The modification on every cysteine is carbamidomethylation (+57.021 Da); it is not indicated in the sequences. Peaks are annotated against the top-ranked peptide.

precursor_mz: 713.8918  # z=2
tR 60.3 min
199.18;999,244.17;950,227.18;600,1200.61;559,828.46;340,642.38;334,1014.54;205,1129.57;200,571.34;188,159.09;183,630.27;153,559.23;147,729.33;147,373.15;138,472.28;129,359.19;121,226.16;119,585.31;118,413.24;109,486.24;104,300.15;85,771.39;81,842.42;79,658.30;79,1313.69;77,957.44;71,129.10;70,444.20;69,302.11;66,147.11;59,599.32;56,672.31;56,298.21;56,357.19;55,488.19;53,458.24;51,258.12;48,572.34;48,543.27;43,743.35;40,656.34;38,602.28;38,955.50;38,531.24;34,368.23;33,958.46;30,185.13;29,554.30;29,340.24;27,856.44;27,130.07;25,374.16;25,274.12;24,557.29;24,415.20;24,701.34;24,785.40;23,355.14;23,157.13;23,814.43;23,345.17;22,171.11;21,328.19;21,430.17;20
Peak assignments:
- y1 +K, 147.11
- y2 +P, 244.17
- y3 +D, 359.19
- y4 +L, 472.28
- y5 +V, 571.34
- y6 +A, 642.38
- y7 +W, 828.46
- y8 +W, 1014.54
- y9 +D, 1129.57
- y10 +A, 1200.61
- y11 +L, 1313.69
- b2 +IL, 227.18
- b3 +A, 298.21
- b4 +D, 413.24
- b5 +W, 599.32
- b6 +W, 785.40
- b7 +A, 856.44
- b8 +V, 955.50
- y1-H2O, 129.10
- y2-H2O, 226.16
- a2, 199.18
- LA-CO internal, 157.13
- AV internal, 171.11
- LA internal, 185.13
- WA internal, 258.12
- DW-CO internal, 274.12
- LAD internal, 300.15
- DW internal, 302.11
- VLD internal, 328.19
- WAV internal, 357.19
- ADW internal, 373.15
- WWA internal, 444.20
- LADW internal, 486.24
- DWW internal, 488.19
- ADWW internal, 559.23
- immonium W, 159.09
Candidate: ILADWWAVLDPK
Match confidence: secure
Could also be: none
Modified residues: none
Calculated monoisotopic mass: 1425.7656 Da
Error: +2.4 ppm
Explained intensity: 82%
Bond coverage: 11 of 11
Source protein: HMG box transcription factor BBX (BBX, Q8WY36)
Taxon: Homo sapiens
Observed mass: 1425.769 Da

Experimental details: Sample origin: Homo sapiens. Proteins were proteolysed with trypsin. Fragmentation method: HCD.